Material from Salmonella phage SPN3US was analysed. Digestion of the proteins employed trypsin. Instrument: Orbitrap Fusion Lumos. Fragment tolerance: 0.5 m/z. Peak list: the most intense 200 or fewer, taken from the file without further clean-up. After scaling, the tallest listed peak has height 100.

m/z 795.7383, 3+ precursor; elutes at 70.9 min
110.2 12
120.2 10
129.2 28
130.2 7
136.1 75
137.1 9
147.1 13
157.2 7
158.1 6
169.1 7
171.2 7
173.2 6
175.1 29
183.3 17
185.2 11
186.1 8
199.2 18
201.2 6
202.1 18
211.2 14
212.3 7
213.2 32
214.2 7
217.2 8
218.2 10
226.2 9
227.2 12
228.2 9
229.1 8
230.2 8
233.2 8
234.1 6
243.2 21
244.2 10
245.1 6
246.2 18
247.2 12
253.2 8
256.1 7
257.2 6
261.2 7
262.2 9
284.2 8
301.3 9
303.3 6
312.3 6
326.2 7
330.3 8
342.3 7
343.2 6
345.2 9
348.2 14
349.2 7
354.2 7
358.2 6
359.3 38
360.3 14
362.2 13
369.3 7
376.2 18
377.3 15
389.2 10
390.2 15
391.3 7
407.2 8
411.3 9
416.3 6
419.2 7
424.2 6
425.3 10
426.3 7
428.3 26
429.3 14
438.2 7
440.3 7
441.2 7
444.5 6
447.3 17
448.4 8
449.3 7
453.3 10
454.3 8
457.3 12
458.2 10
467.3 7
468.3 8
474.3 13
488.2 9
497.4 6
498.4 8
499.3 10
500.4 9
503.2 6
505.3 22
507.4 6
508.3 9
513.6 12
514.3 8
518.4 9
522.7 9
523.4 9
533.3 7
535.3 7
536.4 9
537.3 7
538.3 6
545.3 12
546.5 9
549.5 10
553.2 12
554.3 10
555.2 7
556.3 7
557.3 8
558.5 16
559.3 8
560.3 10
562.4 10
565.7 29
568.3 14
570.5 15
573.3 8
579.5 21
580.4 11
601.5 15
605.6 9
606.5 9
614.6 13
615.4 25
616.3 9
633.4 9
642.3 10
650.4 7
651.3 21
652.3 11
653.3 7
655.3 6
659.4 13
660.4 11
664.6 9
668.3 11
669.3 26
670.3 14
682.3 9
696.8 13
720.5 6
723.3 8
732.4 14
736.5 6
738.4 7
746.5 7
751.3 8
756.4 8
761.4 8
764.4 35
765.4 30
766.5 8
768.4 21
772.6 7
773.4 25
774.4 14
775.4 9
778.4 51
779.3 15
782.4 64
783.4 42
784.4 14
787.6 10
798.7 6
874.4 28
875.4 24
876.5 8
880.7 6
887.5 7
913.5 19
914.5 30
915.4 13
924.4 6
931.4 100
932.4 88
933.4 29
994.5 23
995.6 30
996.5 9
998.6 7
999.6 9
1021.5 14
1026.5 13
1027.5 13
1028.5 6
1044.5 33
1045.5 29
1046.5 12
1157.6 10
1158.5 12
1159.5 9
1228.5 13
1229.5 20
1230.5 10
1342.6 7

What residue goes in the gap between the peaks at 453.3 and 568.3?
The gap equals 115.0 and corresponds to aspartate (D), which has a residue mass of 115.0.

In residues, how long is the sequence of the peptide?
22 residues.

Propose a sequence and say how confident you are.
TTLHDTIPDYALIGTNNADIAR 99%

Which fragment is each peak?
y1 (175.1) | y2 (246.2) | y3 (359.3) | y4 (474.3) | y5 (545.3) | y6 (659.4) | y7 (773.4) | y8 (874.4) | y9 (931.4) | y10 (1044.5) | b4 (453.3) | b4++ (227.2) | b5 (568.3) | b6 (669.3) | b7 (782.4) | b8++ (440.3) | b9 (994.5) | b11 (1228.5) | y6-NH3 (642.3) | y9-H2O (913.5) | y9-NH3 (914.5) | b6-H2O (651.3) | b7-H2O (764.4) | y11++ or b10++ (579.5) | y10-H2O or y19-H2O++ (1026.5) | b10 or y11 (1157.6) | immonium H (110.2) | immonium Y (136.1) | b6-H2O M+1 (652.3) | b6 M+1 (670.3) | y7 M+1 (774.4) | b7 M+1 (783.4) | y9-NH3 M+1 (915.4)

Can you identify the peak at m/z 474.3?
m/z 474.3 is identified as y4, representing the last 4 residues (DIAR), charge 1+.